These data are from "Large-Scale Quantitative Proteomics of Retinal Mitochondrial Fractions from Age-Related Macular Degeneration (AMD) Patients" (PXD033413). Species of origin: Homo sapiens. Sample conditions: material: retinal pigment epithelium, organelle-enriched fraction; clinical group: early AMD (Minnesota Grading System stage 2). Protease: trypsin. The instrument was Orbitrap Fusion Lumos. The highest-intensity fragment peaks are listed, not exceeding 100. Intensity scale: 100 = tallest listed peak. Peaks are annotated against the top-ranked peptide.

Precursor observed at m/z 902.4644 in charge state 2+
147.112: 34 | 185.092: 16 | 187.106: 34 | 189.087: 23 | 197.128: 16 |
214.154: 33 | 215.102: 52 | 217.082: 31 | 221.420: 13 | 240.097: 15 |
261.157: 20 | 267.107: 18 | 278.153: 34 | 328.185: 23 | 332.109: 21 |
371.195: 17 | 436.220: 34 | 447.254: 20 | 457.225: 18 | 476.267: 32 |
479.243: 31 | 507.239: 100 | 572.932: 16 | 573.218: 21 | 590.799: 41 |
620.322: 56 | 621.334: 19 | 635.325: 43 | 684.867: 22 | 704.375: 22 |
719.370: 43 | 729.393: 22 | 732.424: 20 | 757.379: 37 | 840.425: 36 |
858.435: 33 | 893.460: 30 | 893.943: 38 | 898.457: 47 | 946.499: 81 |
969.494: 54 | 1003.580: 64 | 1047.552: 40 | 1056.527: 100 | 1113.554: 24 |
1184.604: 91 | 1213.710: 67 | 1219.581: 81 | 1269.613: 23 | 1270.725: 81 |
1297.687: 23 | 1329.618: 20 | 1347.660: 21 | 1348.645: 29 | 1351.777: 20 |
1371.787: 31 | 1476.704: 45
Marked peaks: 147.11 = y(1) +K, 278.15 = y(2) +M, 436.22 = y(4) +SA, 946.50 = y(10), 1047.55 = y(11) +T, 1184.60 = y(12) +H, 1297.69 = y(13) +L, 507.24 = b(4), 620.32 = b(5) +L, 757.38 = b(6) +H, 858.44 = b(7) +T, 635.33 = b(12)(2+), 684.87 = b(13)(2+) +V, 840.43 = b(7)-H2O, 590.80 = b(11)-H2O(2+), 719.37 = b(14)-H2O(2+), 479.24 = a(4), 893.46 = p-H2O(2+), 893.94 = p-NH3(2+), 371.20 = internal TPAT
Shortlist:
  C(pyrocam)IIHLHTPATAAVSAMK [medium]
Observed mass: 1802.914 Da